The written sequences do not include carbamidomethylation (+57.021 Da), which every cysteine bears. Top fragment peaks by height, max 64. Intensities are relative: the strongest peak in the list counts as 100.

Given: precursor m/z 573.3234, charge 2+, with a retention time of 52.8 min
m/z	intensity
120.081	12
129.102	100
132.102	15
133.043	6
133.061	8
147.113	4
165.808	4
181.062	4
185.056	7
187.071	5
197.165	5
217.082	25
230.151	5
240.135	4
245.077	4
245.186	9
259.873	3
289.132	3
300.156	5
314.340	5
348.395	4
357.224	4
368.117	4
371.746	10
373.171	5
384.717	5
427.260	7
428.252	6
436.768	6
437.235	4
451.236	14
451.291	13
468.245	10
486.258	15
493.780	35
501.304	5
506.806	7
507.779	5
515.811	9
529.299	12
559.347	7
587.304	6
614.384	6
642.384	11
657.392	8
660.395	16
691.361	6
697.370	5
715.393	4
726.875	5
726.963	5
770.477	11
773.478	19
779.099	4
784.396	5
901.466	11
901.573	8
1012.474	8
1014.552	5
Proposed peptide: DEKLTKGEIL (99%)
Modified residues: none
Formula: C50H88N12O18
Calculated monoisotopic mass: 1144.6340 Da
Error: -1.5 ppm
Explained intensity: 41%
Source protein: Reticulocalbin-3 (LOC113508566, A0A7E5X2Q6)
Position in protein: 289-298
Organism: Trichoplusia ni
Order not fixed by the main ion series: G7-E8
Assignments: 132.102 is y1; 245.186 is y2; 559.347 is y5; 660.395 is y6; 773.478 is y7; 901.573 is y8; 451.291 is y8++; 515.811 is y9++; 245.077 is b2; 373.171 is b3; 486.258 is b4; 587.304 is b5; 715.393 is b6; 901.466 is b8; 451.236 is b8++; 1014.552 is b9; 507.779 is b9++; 642.384 is y6-H2O; 506.806 is y9-H2O++; 468.245 is b4-H2O; 217.082 is a2; 300.156 is int. GEI; 428.252 is int. KGEI

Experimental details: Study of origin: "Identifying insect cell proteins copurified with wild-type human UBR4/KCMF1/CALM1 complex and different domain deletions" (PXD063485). The biological source of the sample is Trichoplusia ni. Sample conditions: strain: High Five cells; material: purified recombinant human UBR4/KCMF1/CALM1 complex with copurified insect proteins; extract: HisTrap affinity and size-exclusion purification. The protein sample was treated with Asp-N for digestion. Which instrument and fragmentation? Orbitrap Exploris 480 and HCD.